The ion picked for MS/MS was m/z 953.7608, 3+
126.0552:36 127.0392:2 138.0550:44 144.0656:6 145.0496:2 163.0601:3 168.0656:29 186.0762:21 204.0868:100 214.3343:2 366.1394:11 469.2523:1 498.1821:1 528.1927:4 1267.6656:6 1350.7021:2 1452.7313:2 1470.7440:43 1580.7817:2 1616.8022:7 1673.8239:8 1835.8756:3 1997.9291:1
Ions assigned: no ion series assigned
Putative peptide: no reliable match
Observed mass: 2858.261 Da

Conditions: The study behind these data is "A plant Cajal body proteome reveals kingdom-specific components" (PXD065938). Organism: Nicotiana benthamiana. Digestion: trypsin. These are deconvoluted peaks, so an ion of higher charge, the precursor included, can appear at its 1+ m/z.